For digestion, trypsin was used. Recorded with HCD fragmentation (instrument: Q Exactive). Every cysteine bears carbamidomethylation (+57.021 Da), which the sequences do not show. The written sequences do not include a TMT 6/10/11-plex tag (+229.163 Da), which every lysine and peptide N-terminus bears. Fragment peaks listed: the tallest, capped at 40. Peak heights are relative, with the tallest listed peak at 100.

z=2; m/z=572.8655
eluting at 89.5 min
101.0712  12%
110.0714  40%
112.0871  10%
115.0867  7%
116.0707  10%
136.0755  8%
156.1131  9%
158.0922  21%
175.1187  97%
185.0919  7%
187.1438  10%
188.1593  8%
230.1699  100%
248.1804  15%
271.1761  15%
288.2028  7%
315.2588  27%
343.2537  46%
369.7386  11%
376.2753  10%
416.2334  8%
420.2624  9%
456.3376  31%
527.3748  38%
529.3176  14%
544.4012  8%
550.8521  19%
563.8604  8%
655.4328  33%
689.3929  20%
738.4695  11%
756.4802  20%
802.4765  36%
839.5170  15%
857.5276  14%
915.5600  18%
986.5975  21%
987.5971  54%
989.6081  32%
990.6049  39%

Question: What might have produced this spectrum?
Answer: {"LLAQTTLR": 0.99}

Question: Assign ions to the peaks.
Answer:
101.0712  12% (Imm-Q)
110.0714  40% (n/a)
112.0871  10% (Imm-R-NH3)
115.0867  7% (n/a)
116.0707  10% (n/a)
136.0755  8% (n/a)
156.1131  9% (n/a)
158.0922  21% (y1-NH3)
175.1187  97% (y1)
185.0919  7% (n/a)
187.1438  10% (n/a)
188.1593  8% (n/a)
230.1699  100% (whole tag)
248.1804  15% (n/a)
271.1761  15% (y2-NH3)
288.2028  7% (y2)
315.2588  27% (a1)
343.2537  46% (b1)
369.7386  11% (n/a)
376.2753  10% (n/a)
416.2334  8% (n/a)
420.2624  9% (n/a)
456.3376  31% (b2)
527.3748  38% (b3)
529.3176  14% (n/a)
544.4012  8% (n/a)
550.8521  19% (n/a)
563.8604  8% (parent-H2O^2+)
655.4328  33% (b4)
689.3929  20% (y6)
738.4695  11% (b5-H2O)
756.4802  20% (b5)
802.4765  36% (y7)
839.5170  15% (b6-H2O)
857.5276  14% (b6)
915.5600  18% (n/a)
986.5975  21% (n/a)
987.5971  54% (n/a)
989.6081  32% (n/a)
990.6049  39% (n/a)